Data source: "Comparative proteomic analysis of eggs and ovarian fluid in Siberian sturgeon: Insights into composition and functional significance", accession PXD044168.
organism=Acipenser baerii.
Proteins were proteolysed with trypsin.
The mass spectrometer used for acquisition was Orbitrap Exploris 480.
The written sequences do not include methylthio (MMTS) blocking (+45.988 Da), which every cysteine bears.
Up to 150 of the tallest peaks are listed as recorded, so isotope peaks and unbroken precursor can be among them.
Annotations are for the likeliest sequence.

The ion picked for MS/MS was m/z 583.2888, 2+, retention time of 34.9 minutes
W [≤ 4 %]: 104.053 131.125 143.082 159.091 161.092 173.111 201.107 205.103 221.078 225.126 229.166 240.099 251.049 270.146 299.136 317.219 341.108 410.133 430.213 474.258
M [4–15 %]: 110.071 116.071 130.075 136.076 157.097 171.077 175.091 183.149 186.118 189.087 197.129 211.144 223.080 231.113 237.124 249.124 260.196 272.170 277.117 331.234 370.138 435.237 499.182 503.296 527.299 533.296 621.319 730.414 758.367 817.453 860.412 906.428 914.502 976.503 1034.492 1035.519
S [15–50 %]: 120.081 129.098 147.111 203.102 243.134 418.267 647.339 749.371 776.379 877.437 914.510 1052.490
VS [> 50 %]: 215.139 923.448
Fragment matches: [(147.111, "y1"), (260.196, "y2"), (331.234, "y3"), (418.267, "y4"), (533.296, "y5"), (647.339, "y6"), (776.379, "y7"), (923.448, "y8"), (1052.490, "y9"), (243.134, "b2"), (758.367, "y7-H2O"), (906.428, "y8-NH3"), (225.126, "b2-H2O"), (215.139, "a2"), (249.124, "internal EF-CO"), (277.117, "internal EF"), (120.081, "immonium F")]
Peptide matches:
1. LEFENDSALK | 99%
Elemental formula: C51H80N12O19
Theoretical neutral mass: 1164.5663 Da
Intensity explained: 56%
Backbone bonds with an ion: 9 of 9
Precursor neutral mass: 1164.563 Da